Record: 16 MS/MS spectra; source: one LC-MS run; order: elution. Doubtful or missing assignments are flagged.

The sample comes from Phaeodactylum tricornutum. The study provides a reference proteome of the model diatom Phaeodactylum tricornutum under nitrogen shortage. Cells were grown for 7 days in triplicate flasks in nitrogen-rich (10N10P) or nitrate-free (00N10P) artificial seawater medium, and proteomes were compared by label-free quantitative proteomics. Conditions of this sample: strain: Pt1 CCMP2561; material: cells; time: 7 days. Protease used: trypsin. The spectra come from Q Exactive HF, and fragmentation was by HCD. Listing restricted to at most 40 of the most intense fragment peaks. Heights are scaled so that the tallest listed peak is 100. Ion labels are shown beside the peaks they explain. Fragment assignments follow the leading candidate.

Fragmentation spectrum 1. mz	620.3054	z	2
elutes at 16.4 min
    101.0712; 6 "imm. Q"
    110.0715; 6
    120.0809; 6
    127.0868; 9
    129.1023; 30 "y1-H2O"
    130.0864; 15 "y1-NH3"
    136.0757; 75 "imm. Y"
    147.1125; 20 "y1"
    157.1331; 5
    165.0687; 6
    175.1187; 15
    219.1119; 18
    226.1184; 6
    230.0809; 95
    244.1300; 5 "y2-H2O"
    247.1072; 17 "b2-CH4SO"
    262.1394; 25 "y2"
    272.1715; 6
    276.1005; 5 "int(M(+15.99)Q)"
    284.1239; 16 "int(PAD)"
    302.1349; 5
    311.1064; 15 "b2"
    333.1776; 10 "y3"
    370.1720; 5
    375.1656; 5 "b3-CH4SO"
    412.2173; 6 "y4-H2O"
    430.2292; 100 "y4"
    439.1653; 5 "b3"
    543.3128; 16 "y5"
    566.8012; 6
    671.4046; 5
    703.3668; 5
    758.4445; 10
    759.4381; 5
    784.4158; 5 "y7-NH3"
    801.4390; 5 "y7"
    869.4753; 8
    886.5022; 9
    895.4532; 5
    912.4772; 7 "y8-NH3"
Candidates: {"YM(+15.99)QSK(+43.01)LPADK": "tentative", "(+43.01)-YM(+15.99)QSKLPADK": "speculative"}
The fragments leave the site open.

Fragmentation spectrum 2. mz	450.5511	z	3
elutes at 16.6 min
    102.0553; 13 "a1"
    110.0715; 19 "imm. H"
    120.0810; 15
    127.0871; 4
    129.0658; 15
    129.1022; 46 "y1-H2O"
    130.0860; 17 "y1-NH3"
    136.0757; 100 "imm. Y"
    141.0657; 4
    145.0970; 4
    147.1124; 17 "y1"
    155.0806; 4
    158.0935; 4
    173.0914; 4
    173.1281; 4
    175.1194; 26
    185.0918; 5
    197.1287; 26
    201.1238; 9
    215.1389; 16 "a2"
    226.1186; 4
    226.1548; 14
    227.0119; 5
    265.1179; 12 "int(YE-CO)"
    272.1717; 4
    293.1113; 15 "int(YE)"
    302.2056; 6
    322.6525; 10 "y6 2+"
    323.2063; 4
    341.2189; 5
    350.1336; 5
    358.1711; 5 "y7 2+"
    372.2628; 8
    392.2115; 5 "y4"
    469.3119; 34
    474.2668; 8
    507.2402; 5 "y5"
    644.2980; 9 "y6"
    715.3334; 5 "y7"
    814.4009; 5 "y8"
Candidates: {"EIYEVAHDTSGK via the M+1 peak": "firm"}
Formula: C58H89N15O22

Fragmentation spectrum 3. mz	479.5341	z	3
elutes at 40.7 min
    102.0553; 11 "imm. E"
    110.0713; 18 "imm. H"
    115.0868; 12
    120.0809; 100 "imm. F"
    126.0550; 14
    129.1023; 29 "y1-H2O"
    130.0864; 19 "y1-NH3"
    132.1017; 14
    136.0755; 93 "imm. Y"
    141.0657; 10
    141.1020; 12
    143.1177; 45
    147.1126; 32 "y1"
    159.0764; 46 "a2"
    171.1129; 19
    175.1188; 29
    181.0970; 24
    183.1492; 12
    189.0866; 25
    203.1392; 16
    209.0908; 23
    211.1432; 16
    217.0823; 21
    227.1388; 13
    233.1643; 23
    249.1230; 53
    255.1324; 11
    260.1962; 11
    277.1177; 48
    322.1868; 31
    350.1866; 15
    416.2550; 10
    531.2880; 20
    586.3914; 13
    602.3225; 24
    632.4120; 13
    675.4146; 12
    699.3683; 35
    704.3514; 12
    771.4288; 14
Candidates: {"DAYSEFEM(+15.99)HYK via the M+1 peak": "speculative"}

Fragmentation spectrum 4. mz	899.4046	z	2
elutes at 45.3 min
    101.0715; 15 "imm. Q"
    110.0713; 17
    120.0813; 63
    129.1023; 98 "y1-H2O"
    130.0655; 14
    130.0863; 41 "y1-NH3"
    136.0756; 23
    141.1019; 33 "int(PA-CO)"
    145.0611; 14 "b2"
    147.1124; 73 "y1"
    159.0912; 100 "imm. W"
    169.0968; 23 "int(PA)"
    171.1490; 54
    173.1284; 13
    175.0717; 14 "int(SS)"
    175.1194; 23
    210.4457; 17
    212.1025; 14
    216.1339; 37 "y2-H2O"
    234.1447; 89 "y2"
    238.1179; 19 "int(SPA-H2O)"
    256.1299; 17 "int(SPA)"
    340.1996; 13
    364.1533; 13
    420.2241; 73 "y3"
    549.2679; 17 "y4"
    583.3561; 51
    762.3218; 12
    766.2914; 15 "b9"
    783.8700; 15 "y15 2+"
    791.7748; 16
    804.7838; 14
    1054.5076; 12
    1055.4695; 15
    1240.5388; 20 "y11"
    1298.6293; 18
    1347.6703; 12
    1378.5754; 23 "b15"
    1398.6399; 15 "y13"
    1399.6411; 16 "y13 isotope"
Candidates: {"GSSPASAADGNLAQEWSK plus a sodium ion in place of a proton (+21.982 Da), site not determined": "good"}

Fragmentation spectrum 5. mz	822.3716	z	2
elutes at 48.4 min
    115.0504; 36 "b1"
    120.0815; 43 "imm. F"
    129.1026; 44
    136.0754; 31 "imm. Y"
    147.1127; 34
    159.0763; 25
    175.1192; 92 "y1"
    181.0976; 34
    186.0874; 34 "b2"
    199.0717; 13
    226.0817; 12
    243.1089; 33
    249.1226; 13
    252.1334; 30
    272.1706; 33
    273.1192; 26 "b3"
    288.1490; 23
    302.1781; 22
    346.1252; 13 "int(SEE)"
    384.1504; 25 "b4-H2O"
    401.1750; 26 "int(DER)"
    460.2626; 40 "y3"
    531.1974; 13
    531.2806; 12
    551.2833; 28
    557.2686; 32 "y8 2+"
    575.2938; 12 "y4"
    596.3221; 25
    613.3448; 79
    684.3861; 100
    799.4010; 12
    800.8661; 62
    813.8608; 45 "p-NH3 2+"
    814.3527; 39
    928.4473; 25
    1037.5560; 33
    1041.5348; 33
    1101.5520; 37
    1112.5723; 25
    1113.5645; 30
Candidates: {"(+43.01)-AASEEFYIDDERR": "good"}
Formula: C69H102N20O27; Mass error: +3.8 ppm

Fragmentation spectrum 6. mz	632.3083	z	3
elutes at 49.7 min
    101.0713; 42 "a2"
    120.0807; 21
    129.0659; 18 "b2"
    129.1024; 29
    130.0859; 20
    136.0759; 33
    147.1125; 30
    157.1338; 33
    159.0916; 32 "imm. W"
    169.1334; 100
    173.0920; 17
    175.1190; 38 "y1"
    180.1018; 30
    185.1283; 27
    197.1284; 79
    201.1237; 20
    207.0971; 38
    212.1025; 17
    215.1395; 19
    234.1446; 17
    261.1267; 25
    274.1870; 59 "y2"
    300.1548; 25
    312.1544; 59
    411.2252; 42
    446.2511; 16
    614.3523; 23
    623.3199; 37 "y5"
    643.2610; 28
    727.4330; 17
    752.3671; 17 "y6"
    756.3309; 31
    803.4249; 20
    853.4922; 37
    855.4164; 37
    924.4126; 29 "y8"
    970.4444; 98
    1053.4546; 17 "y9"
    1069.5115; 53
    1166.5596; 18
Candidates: {"GAQTAILWEGDEPHDVR via the M+1 peak": "good"}
Formula: C82H124N24O28

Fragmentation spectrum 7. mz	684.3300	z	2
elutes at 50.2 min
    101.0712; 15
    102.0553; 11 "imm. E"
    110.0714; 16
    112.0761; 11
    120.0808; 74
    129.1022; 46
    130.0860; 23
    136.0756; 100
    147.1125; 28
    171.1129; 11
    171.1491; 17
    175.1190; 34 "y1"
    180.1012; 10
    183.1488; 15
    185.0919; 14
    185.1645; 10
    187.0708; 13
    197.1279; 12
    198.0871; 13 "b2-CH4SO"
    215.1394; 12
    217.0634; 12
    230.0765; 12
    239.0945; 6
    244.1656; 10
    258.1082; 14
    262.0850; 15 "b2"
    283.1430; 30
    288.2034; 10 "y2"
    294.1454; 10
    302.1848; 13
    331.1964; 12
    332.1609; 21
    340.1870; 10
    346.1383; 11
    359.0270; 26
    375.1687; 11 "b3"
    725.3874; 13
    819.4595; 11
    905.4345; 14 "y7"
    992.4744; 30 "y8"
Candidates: {"M(+15.99)NLSDEEIMIR via the M+1 peak": "tentative"}

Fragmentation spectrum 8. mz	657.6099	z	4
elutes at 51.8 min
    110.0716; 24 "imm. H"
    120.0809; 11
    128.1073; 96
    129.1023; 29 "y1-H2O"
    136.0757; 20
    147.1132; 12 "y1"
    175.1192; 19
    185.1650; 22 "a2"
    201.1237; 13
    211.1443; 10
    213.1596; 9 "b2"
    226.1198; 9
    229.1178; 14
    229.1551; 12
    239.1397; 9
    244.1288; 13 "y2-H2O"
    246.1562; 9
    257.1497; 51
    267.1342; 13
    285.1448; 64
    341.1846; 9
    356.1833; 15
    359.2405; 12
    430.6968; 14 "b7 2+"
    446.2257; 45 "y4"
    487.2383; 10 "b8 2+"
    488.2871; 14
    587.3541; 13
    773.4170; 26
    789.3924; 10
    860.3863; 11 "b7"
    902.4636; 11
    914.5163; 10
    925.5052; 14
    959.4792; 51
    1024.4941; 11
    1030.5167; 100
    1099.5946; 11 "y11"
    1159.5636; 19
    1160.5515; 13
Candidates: {"IVHEDEHIIVVDKPSGVLTVPSDK via the M+1 peak": "good"}
Formula: C117H192N30O38

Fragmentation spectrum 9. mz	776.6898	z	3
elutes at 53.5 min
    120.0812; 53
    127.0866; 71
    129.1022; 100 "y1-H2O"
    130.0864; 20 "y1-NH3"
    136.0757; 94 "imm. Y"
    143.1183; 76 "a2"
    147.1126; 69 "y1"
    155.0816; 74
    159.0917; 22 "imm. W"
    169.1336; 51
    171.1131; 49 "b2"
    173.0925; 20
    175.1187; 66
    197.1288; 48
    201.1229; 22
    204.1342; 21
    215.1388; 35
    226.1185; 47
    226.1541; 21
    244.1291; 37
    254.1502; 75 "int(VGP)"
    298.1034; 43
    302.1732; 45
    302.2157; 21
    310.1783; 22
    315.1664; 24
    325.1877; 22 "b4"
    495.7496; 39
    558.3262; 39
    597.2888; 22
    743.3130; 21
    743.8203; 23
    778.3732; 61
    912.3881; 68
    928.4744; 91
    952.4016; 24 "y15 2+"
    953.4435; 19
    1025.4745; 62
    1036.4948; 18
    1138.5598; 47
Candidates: {"AVGPVYWETATDEDREDM(+15.99)VK via the M+1 peak": "tentative"}

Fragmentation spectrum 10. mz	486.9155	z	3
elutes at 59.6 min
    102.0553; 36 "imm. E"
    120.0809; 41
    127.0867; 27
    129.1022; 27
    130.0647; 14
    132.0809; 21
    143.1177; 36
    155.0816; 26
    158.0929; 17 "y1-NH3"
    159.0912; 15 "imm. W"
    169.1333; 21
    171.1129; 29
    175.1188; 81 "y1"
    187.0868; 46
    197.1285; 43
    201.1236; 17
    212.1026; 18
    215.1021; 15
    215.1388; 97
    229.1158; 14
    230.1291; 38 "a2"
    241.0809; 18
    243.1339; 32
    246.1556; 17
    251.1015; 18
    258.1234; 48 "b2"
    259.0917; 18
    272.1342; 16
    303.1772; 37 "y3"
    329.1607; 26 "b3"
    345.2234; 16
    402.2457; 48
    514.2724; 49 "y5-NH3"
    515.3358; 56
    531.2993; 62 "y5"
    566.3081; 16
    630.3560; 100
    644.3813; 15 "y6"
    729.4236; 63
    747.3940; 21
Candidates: {"AWAVEEEIGK(+43.01)AGR": "good"}
Formula: C63H99N19O21; Mass error: -1.1 ppm

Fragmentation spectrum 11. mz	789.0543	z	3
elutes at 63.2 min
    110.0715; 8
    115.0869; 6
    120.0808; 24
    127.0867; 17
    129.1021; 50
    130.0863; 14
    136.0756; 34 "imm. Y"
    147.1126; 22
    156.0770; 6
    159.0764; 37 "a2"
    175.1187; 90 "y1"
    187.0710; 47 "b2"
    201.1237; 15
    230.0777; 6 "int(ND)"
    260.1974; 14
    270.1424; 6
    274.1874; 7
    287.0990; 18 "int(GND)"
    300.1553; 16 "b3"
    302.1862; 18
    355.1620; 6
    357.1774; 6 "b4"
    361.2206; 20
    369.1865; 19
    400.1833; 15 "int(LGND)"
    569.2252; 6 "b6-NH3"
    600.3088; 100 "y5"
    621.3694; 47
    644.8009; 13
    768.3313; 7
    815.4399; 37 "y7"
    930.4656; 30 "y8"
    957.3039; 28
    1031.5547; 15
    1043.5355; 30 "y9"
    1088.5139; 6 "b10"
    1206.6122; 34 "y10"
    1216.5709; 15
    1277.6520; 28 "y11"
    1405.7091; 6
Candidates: {"DALGNDIM(+15.99)AK(+43.01)AYLDSKPVNDR": "tentative"}

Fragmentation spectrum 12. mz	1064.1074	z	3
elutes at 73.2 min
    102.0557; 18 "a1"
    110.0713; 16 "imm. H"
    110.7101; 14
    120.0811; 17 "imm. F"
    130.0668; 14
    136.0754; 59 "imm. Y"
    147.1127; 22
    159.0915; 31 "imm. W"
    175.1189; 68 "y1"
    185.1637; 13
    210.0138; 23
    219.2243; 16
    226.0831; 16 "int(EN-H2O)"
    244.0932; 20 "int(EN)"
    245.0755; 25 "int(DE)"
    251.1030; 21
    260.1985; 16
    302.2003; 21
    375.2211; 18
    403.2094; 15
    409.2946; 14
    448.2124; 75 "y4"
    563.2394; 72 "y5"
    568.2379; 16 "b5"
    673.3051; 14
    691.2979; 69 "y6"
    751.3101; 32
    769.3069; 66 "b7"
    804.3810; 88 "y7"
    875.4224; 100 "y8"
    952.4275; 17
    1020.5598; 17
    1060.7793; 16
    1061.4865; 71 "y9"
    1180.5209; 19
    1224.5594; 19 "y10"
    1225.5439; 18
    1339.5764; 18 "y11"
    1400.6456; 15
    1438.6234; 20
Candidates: {"ETAHESNPFGYDEENEDYWALQDSADR via the M+2 peak": "good"}
Formula: C136H186N36O54

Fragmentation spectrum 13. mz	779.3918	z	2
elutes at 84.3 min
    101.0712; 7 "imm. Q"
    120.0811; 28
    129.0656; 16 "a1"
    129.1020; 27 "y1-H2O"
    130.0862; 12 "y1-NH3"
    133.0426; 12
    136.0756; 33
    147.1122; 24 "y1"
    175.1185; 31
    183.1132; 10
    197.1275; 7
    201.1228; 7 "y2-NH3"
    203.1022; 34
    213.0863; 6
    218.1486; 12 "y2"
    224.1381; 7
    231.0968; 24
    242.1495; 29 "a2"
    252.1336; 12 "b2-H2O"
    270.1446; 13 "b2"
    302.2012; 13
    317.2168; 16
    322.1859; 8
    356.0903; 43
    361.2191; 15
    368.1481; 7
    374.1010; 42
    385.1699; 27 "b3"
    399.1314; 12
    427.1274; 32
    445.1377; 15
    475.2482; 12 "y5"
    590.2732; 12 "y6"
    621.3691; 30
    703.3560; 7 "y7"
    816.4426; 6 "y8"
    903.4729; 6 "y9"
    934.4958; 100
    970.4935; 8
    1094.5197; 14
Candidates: {"(+42.01)-NLDAAQSILDAADAK": "good"}
Formula: C65H108N18O26; Mass error: +0.5 ppm

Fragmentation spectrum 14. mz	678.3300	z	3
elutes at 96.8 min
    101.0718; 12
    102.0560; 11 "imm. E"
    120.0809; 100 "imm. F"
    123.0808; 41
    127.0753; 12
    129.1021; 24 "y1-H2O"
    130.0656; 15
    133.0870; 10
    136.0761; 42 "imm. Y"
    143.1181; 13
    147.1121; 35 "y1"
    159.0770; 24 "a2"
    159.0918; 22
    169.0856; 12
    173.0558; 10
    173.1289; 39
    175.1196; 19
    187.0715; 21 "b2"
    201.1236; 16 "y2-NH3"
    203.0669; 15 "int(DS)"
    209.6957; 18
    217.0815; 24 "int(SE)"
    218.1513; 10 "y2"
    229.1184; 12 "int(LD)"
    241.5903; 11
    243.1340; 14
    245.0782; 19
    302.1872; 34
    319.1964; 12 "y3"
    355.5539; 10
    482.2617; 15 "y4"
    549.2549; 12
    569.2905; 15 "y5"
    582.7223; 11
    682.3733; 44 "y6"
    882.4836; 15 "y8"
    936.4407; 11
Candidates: {"DALDSEGFTDVSILSYTAK via the M+1 peak": "good"}
Formula: C89H138N20O34

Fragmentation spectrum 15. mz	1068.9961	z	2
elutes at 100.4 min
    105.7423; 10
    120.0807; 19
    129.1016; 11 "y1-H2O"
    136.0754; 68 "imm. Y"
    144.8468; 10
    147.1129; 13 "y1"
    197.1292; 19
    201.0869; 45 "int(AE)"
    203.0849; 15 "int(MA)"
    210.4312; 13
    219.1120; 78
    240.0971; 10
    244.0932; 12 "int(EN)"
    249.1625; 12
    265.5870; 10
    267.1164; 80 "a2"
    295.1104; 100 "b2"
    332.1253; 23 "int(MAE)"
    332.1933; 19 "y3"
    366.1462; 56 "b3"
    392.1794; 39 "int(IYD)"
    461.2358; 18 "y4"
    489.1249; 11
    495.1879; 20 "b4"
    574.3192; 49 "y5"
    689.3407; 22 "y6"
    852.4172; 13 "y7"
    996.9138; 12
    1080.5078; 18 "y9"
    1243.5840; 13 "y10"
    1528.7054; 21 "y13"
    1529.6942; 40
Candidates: {"YMAEIN(+0.98)GIYDLYDLENAK via the M+1 peak": "good"}
Formula: C96H142N20O33S

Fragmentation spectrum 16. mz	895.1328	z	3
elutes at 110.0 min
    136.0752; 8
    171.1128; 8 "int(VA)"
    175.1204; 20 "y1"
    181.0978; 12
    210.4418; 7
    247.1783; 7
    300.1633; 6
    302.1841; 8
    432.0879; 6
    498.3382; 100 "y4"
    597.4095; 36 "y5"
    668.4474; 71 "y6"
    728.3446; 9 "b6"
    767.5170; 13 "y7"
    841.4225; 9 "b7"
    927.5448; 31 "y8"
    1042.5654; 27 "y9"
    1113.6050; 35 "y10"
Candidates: {"LEGNQWLAGGETPTIADC(+57.02)VAVPILR via the M+3 peak": "good"}
Formula: C118H190N32O37S